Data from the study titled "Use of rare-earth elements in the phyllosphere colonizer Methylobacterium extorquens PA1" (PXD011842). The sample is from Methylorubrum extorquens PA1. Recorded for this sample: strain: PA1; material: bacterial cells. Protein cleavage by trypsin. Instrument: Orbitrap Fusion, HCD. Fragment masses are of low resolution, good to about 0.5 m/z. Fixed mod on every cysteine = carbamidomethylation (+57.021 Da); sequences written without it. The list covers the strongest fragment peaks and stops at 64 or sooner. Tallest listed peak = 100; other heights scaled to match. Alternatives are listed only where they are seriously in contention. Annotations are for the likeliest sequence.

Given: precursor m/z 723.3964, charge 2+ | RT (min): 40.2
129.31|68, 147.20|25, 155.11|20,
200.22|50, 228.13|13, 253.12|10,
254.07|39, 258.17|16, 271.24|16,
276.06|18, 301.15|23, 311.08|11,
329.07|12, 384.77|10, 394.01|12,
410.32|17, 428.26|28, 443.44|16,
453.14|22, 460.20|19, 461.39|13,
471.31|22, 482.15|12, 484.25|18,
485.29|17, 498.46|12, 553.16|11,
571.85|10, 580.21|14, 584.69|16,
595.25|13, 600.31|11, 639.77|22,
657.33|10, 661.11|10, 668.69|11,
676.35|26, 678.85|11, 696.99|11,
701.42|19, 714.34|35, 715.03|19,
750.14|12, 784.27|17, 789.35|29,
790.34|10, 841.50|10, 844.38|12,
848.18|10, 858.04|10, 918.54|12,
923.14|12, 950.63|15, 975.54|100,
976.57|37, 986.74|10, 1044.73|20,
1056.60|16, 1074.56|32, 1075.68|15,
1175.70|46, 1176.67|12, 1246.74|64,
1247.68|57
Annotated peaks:
147.20 → y1
276.06 → y2
460.20 → y4
676.35 → y6
789.35 → y7
918.54 → y8
975.54 → y9
1074.56 → y10
1175.70 → y11
1246.74 → y12
200.22 → b2
271.24 → b3
471.31 → b5
657.33 → b7
129.31 → y1-H2O
258.17 → y2-H2O
1056.60 → y10-H2O
253.12 → b3-H2O
254.07 → b3-NH3
443.44 → a5 or y4-NH3
714.34 → precursor-H2O++
790.34 → y7 isotope
976.57 → y9 isotope
1075.68 → y10 isotope
1176.67 → y11 isotope
1247.68 → y12 isotope
Suggested sequence: AKATVGEISEALEK, probability 99%
Molecular formula: C62H108N16O23
Monoisotopic mass: 1444.7773 Da
Mass error: +0.6 ppm
Explained intensity: 60%
Bond coverage: 10 of 13
Observed mass: 1444.778 Da